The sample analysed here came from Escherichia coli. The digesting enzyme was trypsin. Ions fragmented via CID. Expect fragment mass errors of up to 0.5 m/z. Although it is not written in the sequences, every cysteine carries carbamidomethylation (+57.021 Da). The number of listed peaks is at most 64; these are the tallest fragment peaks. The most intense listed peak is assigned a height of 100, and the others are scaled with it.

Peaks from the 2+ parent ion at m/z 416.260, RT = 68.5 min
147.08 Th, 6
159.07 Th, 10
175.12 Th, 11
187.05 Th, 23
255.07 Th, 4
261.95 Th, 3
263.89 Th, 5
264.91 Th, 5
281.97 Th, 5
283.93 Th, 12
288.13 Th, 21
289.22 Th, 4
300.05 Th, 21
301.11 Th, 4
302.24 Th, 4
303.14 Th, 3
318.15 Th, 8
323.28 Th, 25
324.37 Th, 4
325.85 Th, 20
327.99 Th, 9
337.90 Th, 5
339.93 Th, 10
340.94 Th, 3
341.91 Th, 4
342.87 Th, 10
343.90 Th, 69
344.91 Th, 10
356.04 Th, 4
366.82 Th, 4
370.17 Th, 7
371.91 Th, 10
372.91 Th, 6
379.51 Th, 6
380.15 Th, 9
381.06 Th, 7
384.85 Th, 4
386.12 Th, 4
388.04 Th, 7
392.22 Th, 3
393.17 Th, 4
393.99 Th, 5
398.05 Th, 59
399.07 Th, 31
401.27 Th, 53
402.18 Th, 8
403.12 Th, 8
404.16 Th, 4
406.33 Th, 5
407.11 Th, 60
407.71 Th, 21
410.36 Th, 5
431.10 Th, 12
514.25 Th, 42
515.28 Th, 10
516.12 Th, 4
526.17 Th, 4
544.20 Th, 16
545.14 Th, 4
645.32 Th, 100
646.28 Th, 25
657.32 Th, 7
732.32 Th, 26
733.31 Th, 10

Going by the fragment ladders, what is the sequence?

Converting the precursor at m/z 416.260 (2+) to neutral mass gives 830.505 Da.

Take water plus a proton (19.018) as the start and read the y series from the C-terminus:
y1 175.12: +156.10 = R
y2 288.13: +113.01 = L/I
y3 401.27: +113.14 = L/I
y4 514.25: +112.98 = L/I
y5 645.32: +131.07 = M
y6 732.32: +87.00 = S
Delta (MH+ - last y): 99.19 = V

b series (read from the N-terminus; start 1.007, a proton):
b(n) 187.05: +186.04 = a gap, perhaps W, or A + D, or E + G, or S + V
b(n) 318.15: +131.10 = M
b(n) 431.10: +112.95 = L/I
b(n) 544.20: +113.10 = L/I
b(n) 657.32: +113.12 = L/I
Final b -> MH+ less water: 156.18 = R

The matching sequence is VSMLLIR, which has a calculated mass of 830.505 Da. The masses do not tell L from I, so that choice is not read from the ladders.

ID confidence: very strong
Fragment annotation: 645.32 (y5), 407.11 (prec-H2O++), 401.27 (y3), 514.25 (y4), 732.32 (y6), 323.28 (y5++), 646.28 (y5 iso1), 187.05 (b2), 288.13 (y2), 300.05 (b3-H2O), 544.20 (b5), 431.10 (b4), 175.12 (y1), 733.31 (y6 iso1), 159.07 (a2), 515.28 (y4 iso1), 402.18 (y3 iso1), 318.15 (b3), 657.32 (b6), 526.17 (b5-H2O), 545.14 (b5 iso1)